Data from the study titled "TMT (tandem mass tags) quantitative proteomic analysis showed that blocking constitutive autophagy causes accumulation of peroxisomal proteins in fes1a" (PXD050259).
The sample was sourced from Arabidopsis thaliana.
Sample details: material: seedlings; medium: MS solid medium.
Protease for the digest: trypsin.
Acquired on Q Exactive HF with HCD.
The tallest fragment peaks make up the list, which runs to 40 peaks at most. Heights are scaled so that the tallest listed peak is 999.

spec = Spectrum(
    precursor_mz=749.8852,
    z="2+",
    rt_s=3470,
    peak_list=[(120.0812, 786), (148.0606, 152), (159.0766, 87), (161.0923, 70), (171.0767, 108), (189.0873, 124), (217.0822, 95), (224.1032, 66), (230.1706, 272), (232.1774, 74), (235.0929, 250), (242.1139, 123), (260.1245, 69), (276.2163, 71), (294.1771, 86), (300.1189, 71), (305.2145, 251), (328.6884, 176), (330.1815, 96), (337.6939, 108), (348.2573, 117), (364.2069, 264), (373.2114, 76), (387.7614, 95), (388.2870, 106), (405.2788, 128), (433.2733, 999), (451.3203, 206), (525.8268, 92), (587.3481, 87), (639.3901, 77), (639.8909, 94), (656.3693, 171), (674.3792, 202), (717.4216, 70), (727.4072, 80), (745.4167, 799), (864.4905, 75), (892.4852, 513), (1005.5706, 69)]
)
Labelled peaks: [(148.0606, "y1+"), (235.0929, "y2+"), (433.2733, "b1+"), (587.3481, "b3+"), (674.3792, "b4+"), (745.4167, "b5+"), (892.4852, "b6+"), (1005.5706, "b7+"), (217.0822, "y2-H2O+"), (656.3693, "b4-H2O+"), (727.4072, "b5-H2O+"), (405.2788, "a1+"), (717.4216, "a5+"), (864.4905, "a6+"), (159.0766, "internal-SA"), (161.0923, "internal-TS-CO"), (171.0767, "internal-TS-H2O"), (189.0873, "internal-TS"), (224.1032, "internal-PGS-H2O"), (242.1139, "internal-PGS"), (260.1245, "internal-SAT"), (373.2114, "internal-ISAT"), (120.0812, "imm(F)"), (305.2145, "cleaved tag")]
Sequence: (tmtpro)-QPGSAFISATSE (90%)
Calculated monoisotopic mass: 1497.7636 Da
Precursor mass error: -5.2 ppm
Share of listed intensity explained: 73%
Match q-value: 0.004
Residues the ladder does not order: P2-G3, S8-T10